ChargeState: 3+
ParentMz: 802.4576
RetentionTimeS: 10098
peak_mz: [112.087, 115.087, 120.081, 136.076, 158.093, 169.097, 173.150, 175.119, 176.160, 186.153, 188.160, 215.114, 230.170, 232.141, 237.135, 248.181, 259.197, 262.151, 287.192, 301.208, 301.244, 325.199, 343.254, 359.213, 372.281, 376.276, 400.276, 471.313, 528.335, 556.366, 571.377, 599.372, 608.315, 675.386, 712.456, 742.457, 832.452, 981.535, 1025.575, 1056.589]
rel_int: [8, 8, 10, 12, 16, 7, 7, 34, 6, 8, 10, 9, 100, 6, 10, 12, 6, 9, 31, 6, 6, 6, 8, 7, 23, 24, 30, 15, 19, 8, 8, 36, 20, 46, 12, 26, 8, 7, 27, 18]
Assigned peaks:
175.119	y1
232.141	y2
742.457	y7
1025.575	y10
675.386	y13(2+)
287.192	b1
400.276	b2
471.313	b3
528.335	b4
599.372	b5
712.456	b6
1056.589	b10
832.452	b16(2+)
981.535	b19(2+)
158.093	y1-NH3
215.114	y2-NH3
259.197	a1
372.281	a2
571.377	a5
169.097	internal AP
325.199	internal APR
112.087	immonium R-NH3
230.170	tag ion
Suggested sequence: [TMT6plex]-GLAGALTGADAPRPADQLGVIGR
Probability correct: 99%
Chemical formula: C101[13C]4H178N31[15N]O32
Calculated monoisotopic mass: 2404.3389 Da
Matched intensity: 75%
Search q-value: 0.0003
Observed mass: 2404.351 Da
Order not fixed by the main ion series: T7-D10, A11-R13, P14-D16, Q17-G19, V20-I21

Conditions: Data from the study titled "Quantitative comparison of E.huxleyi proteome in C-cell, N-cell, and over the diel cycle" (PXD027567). The sample was prepared from Emiliania huxleyi. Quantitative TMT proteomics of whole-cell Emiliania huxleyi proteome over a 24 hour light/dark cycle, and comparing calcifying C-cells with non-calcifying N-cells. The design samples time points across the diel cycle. The peptides come from proteins digested with trypsin. Fragmentation by HCD; spectra measured on Q Exactive HF.